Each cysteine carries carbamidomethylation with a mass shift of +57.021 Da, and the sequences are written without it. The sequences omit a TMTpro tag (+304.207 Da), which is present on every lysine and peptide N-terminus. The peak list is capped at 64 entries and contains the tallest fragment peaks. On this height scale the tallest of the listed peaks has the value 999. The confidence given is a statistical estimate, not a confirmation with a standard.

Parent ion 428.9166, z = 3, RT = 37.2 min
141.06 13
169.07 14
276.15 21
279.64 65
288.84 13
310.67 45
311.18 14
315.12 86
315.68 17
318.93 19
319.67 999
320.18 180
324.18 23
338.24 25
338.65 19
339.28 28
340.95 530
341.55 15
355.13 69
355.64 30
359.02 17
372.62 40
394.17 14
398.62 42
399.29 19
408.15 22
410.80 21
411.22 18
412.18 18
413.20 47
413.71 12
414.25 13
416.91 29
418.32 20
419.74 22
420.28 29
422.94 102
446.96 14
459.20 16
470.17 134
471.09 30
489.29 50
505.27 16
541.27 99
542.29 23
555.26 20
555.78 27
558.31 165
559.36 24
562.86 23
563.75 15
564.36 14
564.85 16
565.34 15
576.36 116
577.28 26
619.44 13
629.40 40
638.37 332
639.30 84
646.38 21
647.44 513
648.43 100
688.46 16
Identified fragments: y2 +TR (276.15), y3 +H (413.20), y4 +G (470.17), y5 +A (541.27), y6 +P (638.37), y6++ (319.67), y7++ +A (355.13), y8++ +S (398.62), b1 +L (418.32), b2 +A (489.29), b3 +S (576.36), b4 +A (647.44), b9++ (555.78), b3-H2O (558.31), b4-H2O (629.40), precursor-H2O+++ (422.94), y4 M+1 (471.09), y5 M+1 (542.29), b3-H2O M+1 (559.36), b3 M+1 (577.28), y6 M+1 (639.30), b4 M+1 (648.43)
Best candidate: LASAPAGHTR (confident)
PTMs: only the fixed ones
Chemical formula: C49[13C]7H94N16[15N]2O16
Matched intensity: 66%
Backbone bonds with an ion: 9 of 9
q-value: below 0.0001
Source protein: D-beta-hydroxybutyrate dehydrogenase (KY5_6970, A0A291QK91)
Organism: Streptomyces formicae
Neutral mass: 1283.728 Da
Residues the ladder does not order: none

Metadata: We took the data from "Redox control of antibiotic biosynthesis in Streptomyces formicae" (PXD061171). The biological source of the sample is Streptomyces formicae. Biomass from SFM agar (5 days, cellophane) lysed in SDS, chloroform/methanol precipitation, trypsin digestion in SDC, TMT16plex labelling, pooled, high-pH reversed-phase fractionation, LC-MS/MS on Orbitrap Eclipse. Sample details: material: whole-cell biomass; medium: SFM agar; time: 5 days growth. Enzymatic digestion was performed using trypsin. Mass spectrometer Orbitrap Eclipse, fragmentation CID. MS2 resolution: low (0.5 m/z tolerance).